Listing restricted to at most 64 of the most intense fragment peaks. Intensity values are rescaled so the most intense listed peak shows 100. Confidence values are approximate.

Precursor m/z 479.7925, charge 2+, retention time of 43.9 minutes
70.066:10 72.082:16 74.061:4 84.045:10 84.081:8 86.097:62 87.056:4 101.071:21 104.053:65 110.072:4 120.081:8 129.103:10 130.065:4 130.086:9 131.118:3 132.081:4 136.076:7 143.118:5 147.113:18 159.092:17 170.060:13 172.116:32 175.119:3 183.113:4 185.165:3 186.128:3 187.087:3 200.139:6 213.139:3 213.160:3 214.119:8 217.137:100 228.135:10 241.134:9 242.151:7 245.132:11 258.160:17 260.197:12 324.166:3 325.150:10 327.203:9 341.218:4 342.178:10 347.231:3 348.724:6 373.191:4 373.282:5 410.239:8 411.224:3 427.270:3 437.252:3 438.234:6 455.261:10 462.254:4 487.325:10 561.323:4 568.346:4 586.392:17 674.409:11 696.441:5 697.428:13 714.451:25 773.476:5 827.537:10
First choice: MLQVNILK, confident
Explained intensity: 67%; Bonds covered: 7 of 7; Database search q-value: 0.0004; Measured neutral mass: 957.570 Da; Termini: one end was not made by the enzyme; Residues the ladder does not order: none
Ions assigned: 147.113 -> y1+, 260.197 -> y2+, 373.282 -> y3+, 487.325 -> y4+, 586.392 -> y5+, 714.451 -> y6+, 827.537 -> y7+, 245.132 -> b2+, 373.191 -> b3+, 129.103 -> y1-H2O+, 130.086 -> y1-NH3+, 697.428 -> y6-NH3+, 217.137 -> a2+, 200.139 -> int QV-CO, 214.119 -> int VN, 228.135 -> int QV, 242.151 -> int LQ, 327.203 -> int VNI, 341.218 -> int LQV, 342.178 -> int QVN, 455.261 -> int LQVN, 72.082 -> immonium V, 84.045 -> immonium Q-NH3, 84.081 -> immonium K-NH3, 86.097 -> immonium L/I, 87.056 -> immonium N, 101.071 -> immonium Q, 104.053 -> immonium M

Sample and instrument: Enzyme: trypsin. Fragmentation was carried out by HCD.